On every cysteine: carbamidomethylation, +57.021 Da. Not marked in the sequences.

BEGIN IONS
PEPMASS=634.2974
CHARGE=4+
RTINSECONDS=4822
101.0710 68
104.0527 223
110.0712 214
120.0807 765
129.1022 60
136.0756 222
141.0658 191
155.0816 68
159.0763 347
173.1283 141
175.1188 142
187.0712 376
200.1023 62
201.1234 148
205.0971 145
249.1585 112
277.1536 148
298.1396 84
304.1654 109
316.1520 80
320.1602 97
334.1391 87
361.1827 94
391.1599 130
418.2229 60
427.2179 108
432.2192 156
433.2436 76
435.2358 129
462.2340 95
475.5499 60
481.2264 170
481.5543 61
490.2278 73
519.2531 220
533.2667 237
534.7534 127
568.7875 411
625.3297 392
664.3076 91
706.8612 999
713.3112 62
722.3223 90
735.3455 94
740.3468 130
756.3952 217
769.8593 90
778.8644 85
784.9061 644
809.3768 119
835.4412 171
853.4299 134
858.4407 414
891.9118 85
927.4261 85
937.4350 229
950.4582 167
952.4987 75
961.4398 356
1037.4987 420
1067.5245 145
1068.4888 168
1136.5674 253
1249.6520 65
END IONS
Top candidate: QAAIDHPDVSMAHSLPEAMTAADR [high]
Share of listed intensity explained: 19%
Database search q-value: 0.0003
Measured neutral mass: 2533.160 Da
Residues the ladder does not order: Q1-A2, A3-L15, P16-E17, A22-D23
Assigned peaks: a1 101.07; M immonium 104.05; H immonium 110.07; y1 175.12; b2 200.10; y3 361.18; y4 432.22; y9++ 481.23; y5 533.27; y6 664.31; b14-NH3++ 722.32; y7 735.35; b15-NH3++ 778.86; b17-NH3++ 891.91; b18-NH3++ 927.43; y9 961.44
Apparently also in the isolation window: GEFGVYLVSDGTNKPYR [z=3] - b2 187.07; b3 334.14; b4 391.16; y3 435.24; b5 490.23; y7 835.44; y9 1037.50; y10 1136.57; y11 1249.65

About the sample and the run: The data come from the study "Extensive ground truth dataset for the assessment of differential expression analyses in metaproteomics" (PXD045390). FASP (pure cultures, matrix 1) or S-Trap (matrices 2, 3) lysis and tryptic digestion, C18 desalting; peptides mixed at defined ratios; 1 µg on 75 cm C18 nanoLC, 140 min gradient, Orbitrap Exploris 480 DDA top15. The proteins were cleaved with trypsin. Spectra from Orbitrap Exploris 480, fragmentation method HCD.